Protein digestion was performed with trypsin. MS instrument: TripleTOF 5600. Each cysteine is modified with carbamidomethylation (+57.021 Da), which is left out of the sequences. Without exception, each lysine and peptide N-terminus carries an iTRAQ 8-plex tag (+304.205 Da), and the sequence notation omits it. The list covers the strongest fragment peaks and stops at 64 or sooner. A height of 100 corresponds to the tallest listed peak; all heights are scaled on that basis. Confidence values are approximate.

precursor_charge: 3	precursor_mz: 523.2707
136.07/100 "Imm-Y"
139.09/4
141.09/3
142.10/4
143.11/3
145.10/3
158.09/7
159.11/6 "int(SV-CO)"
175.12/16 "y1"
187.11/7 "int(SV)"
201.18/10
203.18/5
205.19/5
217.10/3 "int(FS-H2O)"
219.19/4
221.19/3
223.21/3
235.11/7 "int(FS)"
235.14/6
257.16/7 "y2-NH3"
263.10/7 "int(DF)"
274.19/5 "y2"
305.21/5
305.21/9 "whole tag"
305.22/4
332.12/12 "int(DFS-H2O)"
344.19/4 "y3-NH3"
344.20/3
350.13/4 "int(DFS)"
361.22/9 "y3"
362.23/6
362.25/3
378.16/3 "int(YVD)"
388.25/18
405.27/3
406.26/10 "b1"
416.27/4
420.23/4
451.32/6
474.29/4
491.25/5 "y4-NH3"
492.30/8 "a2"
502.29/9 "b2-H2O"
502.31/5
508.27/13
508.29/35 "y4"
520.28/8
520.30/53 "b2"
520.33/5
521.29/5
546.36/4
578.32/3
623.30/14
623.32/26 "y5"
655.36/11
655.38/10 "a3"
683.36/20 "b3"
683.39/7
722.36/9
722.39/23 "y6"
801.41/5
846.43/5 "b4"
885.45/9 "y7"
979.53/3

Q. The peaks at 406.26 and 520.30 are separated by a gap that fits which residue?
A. The separation is 114.04, consistent with asparagine (N) at residue mass 114.04.

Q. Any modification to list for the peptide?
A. No modification to report.

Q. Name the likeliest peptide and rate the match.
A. TNYYVDFSVR
Estimated confidence: firm

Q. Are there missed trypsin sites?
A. No missed sites.

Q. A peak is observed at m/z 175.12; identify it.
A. m/z 175.12 is identified as y1, representing the last residue (R), charge 1+.

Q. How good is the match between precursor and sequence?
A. Theory gives m/z 523.2734; the error is then -5.2 ppm.

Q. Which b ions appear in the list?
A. b1, b2, b3 and b4.